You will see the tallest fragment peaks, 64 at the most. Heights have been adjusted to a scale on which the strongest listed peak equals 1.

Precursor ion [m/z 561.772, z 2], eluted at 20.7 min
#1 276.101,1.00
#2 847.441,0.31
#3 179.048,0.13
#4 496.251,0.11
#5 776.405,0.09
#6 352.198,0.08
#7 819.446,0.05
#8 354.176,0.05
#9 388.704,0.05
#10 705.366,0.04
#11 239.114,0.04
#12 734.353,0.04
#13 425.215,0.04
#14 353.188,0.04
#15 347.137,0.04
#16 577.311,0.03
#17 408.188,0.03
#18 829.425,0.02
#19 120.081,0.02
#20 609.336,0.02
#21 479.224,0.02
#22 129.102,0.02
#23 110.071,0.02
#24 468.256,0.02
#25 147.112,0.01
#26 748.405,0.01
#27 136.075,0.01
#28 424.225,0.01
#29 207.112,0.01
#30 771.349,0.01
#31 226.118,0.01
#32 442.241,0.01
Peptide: THLPGAQAAPC[+57.0215]
Match probability: 0.99
Formula: C47H75N15O15S
Explained intensity: 91%
Bonds covered: 7 of 10
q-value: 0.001
Specificity: one end was not made by the enzyme
Order taken from the database: T1-H2, P4-A6
Assigned peaks:
#1 276.101,1.00 y2
#2 847.441,0.31 b9
#3 179.048,0.13 y1
#4 496.251,0.11 internal PGAQAA
#5 776.405,0.09 b8
#6 352.198,0.08 b3
#7 819.446,0.05 a9
#8 354.176,0.05 internal PGAQ
#9 388.704,0.05 b8²⁺
#10 705.366,0.04 b7
#11 239.114,0.04 b2
#12 734.353,0.04 ?
#13 425.215,0.04 internal PGAQA
#14 353.188,0.04 b7²⁺
#15 347.137,0.04 y3
#16 577.311,0.03 b6
#17 408.188,0.03 ?
#18 829.425,0.02 b9-H2O
#19 120.081,0.02 ?
#20 609.336,0.02 ?
#21 479.224,0.02 ?
#22 129.102,0.02 ?
#23 110.071,0.02 Imm-H
#24 468.256,0.02 ?
#25 147.112,0.01 ?
#26 748.405,0.01 a8
#27 136.075,0.01 ?
#28 424.225,0.01 b9²⁺
#29 207.112,0.01 ?
#30 771.349,0.01 y8
#31 226.118,0.01 internal PGA
#32 442.241,0.01 ?

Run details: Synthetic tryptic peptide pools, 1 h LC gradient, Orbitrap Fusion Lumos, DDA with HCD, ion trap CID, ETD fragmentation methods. The fragments were produced by HCD. Sample: chemically synthesised peptides.